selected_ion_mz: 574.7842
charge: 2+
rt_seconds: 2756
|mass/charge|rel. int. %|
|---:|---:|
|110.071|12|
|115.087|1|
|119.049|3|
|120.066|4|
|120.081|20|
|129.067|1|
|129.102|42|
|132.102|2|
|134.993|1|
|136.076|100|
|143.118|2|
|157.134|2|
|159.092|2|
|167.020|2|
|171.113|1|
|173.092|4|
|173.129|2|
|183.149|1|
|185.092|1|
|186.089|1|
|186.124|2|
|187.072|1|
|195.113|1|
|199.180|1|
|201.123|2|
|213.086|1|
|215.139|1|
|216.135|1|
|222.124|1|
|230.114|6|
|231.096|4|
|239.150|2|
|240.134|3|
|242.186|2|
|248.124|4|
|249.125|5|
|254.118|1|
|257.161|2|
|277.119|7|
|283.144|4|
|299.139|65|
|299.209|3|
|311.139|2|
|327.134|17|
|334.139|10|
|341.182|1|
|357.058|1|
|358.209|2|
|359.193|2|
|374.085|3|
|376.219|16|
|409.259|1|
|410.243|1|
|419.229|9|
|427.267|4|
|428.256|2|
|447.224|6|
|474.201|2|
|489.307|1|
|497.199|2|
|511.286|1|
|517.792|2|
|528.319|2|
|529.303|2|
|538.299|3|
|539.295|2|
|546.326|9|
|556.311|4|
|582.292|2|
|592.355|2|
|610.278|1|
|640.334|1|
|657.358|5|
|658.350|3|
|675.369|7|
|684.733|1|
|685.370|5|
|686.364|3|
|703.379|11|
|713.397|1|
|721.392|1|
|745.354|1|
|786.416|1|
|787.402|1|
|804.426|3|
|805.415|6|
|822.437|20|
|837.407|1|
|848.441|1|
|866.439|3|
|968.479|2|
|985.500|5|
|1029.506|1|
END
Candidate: YYFEGIKQT
How sure: almost certain, 99%
Modifications: none; Chemical formula: C55H77N11O16; Error: -1.0 ppm; Species: Homo sapiens; Order not shown by the fragments: none
Explained peaks:
| m/z | ion |
|---|---|
| 120.066 | y1 |
| 120.081 | immonium F |
| 136.076 | immonium Y |
| 143.118 | int GI-28 |
| 171.113 | int GI |
| 187.072 | int EG |
| 230.114 | y2-18 |
| 231.096 | y2-17 |
| 242.186 | int IK |
| 248.124 | y2 |
| 249.125 | int FE-28 |
| 257.161 | int KQ |
| 277.119 | int FE |
| 283.144 | int YF-28 |
| 299.139 | a2 |
| 299.209 | int GIK |
| 311.139 | int YF |
| 327.134 | b2 |
| 334.139 | int FEG |
| 358.209 | y3-18 |
| 359.193 | y3-17 |
| 376.219 | y3 |
| 427.267 | int GIKQ |
| 447.224 | int FEGI |
| 474.201 | b3 |
| 489.307 | y4 |
| 528.319 | y5-18 |
| 529.303 | y5-17 |
| 546.326 | y5 |
| 657.358 | y6-18 |
| 675.369 | y6 |
| 804.426 | y7-18 |
| 805.415 | y7-17 |
| 822.437 | y7 |
| 968.479 | y8-17 |
| 985.500 | y8 |
| 1029.506 | b8 |

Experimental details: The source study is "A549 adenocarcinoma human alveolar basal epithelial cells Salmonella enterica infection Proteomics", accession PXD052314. Species listed for the study: Escherichia coli and Homo sapiens. Sample details: strain: A549; material: cells. These peptides were analyzed without prior protease digestion. Mass spectrometer: Orbitrap Exploris 480. Fragmentation method: HCD.